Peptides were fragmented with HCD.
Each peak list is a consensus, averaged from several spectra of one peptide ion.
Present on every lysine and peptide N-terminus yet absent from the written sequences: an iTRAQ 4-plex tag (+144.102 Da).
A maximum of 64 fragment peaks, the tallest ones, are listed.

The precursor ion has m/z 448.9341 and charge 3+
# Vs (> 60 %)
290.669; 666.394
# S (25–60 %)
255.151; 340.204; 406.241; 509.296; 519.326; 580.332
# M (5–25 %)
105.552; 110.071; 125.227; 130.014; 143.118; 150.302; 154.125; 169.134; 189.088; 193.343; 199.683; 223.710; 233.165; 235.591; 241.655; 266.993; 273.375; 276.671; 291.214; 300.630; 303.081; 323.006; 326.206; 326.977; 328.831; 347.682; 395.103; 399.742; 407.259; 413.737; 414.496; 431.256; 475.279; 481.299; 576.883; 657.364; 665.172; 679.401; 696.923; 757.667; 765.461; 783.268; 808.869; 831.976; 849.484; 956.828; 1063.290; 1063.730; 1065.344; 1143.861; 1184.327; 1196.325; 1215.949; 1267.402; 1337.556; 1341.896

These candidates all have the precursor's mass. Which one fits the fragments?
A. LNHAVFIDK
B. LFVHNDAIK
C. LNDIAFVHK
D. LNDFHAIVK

A, i.e. LNHAVFIDK. The number of matched b and y ions is 12 for A, 1 for B, 1 for C and 1 for D.

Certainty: very strong, 99%
Peaks accounted for: 110.071 -> Imm-H; 255.151 -> b3^2; 290.669 -> b4^2; 291.214 -> y1; 340.204 -> b5^2; 406.241 -> y2; 413.737 -> b6^2; 481.299 -> a3; 509.296 -> b3; 519.326 -> y3; 580.332 -> b4; 666.394 -> y4; 679.401 -> b5; 765.461 -> y5